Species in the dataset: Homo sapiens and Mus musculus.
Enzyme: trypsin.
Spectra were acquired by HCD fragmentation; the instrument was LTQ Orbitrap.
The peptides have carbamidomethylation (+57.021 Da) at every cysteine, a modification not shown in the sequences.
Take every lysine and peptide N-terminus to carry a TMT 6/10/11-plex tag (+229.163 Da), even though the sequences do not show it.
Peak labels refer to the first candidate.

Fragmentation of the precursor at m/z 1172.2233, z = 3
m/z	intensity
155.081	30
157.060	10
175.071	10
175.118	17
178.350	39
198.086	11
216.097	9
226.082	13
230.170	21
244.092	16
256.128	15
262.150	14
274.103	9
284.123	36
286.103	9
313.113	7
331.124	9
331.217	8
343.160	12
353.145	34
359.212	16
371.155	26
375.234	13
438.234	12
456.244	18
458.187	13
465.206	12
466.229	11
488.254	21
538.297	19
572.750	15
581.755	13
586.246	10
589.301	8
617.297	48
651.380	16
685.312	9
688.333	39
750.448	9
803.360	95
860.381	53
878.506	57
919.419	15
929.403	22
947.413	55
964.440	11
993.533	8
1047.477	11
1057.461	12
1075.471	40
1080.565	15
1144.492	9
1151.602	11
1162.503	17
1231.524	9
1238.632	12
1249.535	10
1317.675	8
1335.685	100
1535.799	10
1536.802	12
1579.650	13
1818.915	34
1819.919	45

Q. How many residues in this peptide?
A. A total of 32 residues.

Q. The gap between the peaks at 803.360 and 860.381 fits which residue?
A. gap=57.021; residue=glycine (G); residue mass=57.021

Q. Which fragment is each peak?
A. 175.118 -> y1 +R, 262.150 -> y2 +S, 375.234 -> y3 +L, 538.297 -> y4 +Y, 651.380 -> y5 +L, 750.448 -> y6 +V, 878.506 -> y7 +Q, 993.533 -> y8 +D, 1080.565 -> y9 +S, 1151.602 -> y10 +A, 1238.632 -> y11 +S, 1335.685 -> y12 +P, 1535.799 -> y14 +SL, 1818.915 -> y17 +PGE, 359.212 -> b1 +E, 488.254 -> b2 +E, 617.297 -> b3 +E, 688.333 -> b4 +A, 803.360 -> b5 +D, 860.381 -> b6 +G, 947.413 -> b7 +S, 1075.471 -> b8 +Q, 1162.503 -> b9 +S, 1249.535 -> b10 +S, 1317.675 -> y12-H2O, 929.403 -> b7-H2O, 1057.461 -> b8-H2O, 1144.492 -> b9-H2O, 1231.524 -> b10-H2O, 1579.650 -> b14-H2O, 331.217 -> a1, 589.301 -> a3, 919.419 -> a7, 1047.477 -> a8, 155.081 -> internal PG, 157.060 -> internal SS-H2O, 175.071 -> internal SS, 198.086 -> internal SQ-H2O, 216.097 -> internal SQ, 244.092 -> internal DQ, 256.128 -> internal PSA, 274.103 -> internal GES, 284.123 -> internal PGE, 313.113 -> internal SDQ-H2O, 331.124 -> internal SDQ, 343.160 -> internal DQV, 371.155 -> internal PGES, 456.244 -> internal DQVL, 458.187 -> internal PSASD, 586.246 -> internal PSASDQ, 230.170 -> tag ion, 1536.802 -> y14 13C, 1819.919 -> y17 13C

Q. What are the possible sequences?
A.
* EEEADGSQSSSSSSVPGESLPSASDQVLYLSR - high, 99%

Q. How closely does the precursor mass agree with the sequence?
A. The m/z calculates to 1172.2217, so the error is +1.3 ppm.